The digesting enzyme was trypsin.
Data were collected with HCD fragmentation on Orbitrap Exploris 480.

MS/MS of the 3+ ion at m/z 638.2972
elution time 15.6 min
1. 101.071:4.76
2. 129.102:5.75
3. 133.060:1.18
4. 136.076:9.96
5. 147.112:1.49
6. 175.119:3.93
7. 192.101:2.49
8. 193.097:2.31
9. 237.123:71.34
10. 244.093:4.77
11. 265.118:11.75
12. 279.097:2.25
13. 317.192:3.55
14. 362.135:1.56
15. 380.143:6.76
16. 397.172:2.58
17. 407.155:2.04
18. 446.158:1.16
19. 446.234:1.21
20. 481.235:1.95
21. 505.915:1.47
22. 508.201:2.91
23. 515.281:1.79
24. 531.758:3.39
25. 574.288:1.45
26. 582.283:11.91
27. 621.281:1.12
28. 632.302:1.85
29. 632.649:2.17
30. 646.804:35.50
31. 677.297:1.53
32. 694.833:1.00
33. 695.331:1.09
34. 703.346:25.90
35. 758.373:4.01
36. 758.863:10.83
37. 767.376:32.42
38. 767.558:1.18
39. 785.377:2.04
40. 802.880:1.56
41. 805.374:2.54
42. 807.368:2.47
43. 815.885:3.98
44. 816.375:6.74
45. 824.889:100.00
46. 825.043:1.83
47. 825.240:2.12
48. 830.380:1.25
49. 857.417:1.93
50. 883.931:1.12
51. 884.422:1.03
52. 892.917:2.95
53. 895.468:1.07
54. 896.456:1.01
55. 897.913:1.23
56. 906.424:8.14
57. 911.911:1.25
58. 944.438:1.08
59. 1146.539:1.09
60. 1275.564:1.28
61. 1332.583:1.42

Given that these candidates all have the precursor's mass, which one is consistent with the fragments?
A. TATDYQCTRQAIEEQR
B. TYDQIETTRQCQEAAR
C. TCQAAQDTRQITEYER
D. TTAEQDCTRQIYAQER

Option: B; peptide: TYDQIETTRQCQEAAR.

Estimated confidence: almost certain, 99%
Fragment ions: 824.889 -> y14++; 237.123 -> a2; 646.804 -> y11++; 767.376 -> y13++; 703.346 -> y12++; 582.283 -> y10++; 265.118 -> b2; 758.863 -> y13-NH3++; 136.076 -> Imm-Y; 906.424 -> y15++; 380.143 -> b3; 816.375 -> y14-NH3++; 244.093 -> int(DQ); 101.071 -> Imm-Q; 758.373 -> y13-H2O++; 815.885 -> y14-H2O++; 175.119 -> y1; 317.192 -> y3; 531.758 -> y9++; 508.201 -> b4; 279.097 -> int(YD); 407.155 -> int(YDQ); 481.235 -> y8++; 632.302 -> precursor-H2O+++; 362.135 -> b3-H2O; 677.297 -> y6; 574.288 -> y5; 1275.564 -> y11-NH3; 897.913 -> y15-NH3++; 446.234 -> y4; 621.281 -> b5; 695.331 -> y12-NH3++ isotope; 1146.539 -> y10-NH3; 944.438 -> y8-NH3; 694.833 -> y12-NH3++